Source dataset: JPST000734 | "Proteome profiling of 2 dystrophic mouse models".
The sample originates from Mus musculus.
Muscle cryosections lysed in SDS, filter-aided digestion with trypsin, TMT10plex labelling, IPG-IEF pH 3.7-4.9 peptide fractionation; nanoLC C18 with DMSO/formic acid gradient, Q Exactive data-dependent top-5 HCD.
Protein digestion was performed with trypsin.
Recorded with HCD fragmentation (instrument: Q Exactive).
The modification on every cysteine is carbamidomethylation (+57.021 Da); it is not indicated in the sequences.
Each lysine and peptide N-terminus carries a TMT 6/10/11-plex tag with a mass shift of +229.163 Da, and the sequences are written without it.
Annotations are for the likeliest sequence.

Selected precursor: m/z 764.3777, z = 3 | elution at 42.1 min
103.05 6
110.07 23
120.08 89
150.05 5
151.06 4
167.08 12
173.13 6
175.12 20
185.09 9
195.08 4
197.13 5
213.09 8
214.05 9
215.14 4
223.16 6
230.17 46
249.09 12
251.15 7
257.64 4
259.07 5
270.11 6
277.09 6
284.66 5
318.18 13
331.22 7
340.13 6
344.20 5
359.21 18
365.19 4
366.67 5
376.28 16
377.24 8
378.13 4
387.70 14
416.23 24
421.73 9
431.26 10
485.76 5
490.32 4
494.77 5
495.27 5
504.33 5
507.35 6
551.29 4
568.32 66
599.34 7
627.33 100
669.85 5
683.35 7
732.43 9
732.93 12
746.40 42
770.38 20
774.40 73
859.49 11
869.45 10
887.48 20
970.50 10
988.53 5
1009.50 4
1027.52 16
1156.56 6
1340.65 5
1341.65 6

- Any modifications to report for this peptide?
  Affirmative: oxidation on M8 and methylation on E17.

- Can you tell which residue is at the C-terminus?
  Arginine, i.e. R.

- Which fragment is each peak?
  175.12 is y1 +R | 318.18 is y2 +E[Methyl] | 431.26 is y3 +I | 568.32 is y4 +H | 284.66 is y4 2+ | 683.35 is y5 +D | 770.38 is y6 +S | 869.45 is y7 +V | 1027.52 is y9 +GT | 1156.56 is y10 +E | 359.21 is b1 +E | 416.23 is b2 +G | 627.33 is b4 +PN | 774.40 is b5 +F | 887.48 is b6 +I | 988.53 is b7 +T | 551.29 is y4-NH3 | 1009.50 is y9-H2O | 1340.65 is y12-CH4SO | 331.22 is a1 | 599.34 is a4 | 746.40 is a5 | 859.49 is a6 | 197.13 is int(IT-H2O) | 215.14 is int(IT) | 223.16 is int(HI-CO) | 249.09 is int(TM[Oxidation]) | 251.15 is int(HI) | 259.07 is int(M[Oxidation]E-H2O) | 277.09 is int(M[Oxidation]E) | 340.13 is int(SDH) | 378.13 is int(TM[Oxidation]E) | 110.07 is imm(H) | 120.08 is imm(F) | 230.17 is whole tag | 1341.65 is y12-CH4SO M+1

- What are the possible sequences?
  EGPNFITM[Oxidation]EGTVSDHIE[Methyl]R, 90%

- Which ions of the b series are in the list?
  b1, b2, b4, b5, b6 and b7.